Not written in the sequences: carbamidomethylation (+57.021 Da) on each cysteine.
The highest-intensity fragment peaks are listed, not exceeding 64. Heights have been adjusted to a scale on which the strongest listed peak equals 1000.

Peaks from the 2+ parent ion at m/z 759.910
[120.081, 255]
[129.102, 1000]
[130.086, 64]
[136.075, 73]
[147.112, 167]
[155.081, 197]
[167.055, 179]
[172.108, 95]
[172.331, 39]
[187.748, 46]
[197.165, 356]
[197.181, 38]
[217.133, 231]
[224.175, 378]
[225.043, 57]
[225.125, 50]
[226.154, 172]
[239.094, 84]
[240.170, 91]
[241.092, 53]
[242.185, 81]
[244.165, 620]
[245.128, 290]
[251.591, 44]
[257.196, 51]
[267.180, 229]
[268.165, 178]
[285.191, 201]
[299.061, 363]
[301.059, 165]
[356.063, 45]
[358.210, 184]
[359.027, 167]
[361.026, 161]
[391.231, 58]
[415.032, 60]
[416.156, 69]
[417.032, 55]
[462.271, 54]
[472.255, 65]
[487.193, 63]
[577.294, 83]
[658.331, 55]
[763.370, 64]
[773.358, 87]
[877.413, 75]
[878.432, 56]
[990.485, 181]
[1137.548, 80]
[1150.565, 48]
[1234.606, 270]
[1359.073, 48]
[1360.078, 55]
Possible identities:
1) [+43.0058]-KLPFLNWDAFPK (prob. 0.99)
Mods: carbamylation on the N-terminus
Theoretical neutral mass: 1517.8031 Da
Explained intensity: 56%
Cleavages seen: 11 of 11
Taxon: Homo sapiens
Order not shown by the fragments: none
Annotation: 129.10 = y1-H2O; 244.17 = y2; 1234.61 = y10; 120.08 = imm(F); 267.18 = b2-H2O; 285.19 = b2; 358.21 = int. LPF; 990.49 = y8; 268.17 = b2-NH3; 226.15 = y2-H2O; 147.11 = y1; 172.11 = b1; 773.36 = int. PFLNWD; 577.29 = y5; 1137.55 = y9; 877.41 = y7; 416.16 = int. NWD; 472.26 = int. PFLN; 130.09 = y1-NH3; 763.37 = y6; 487.19 = int. NWDA; 391.23 = y3; 658.33 = int. PFLNW; 462.27 = y4; 257.20 = a2

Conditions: Material from Homo sapiens was analysed. Conditions of this sample: material: lung tissue; clinical group: lung squamous cell carcinoma tumor; method: label-free LC-MS/MS, Q Exactive, basic reversed-phase fractionation; fraction: bRPLC fraction 12. The protease used was trypsin. Fragmentation technique: HCD.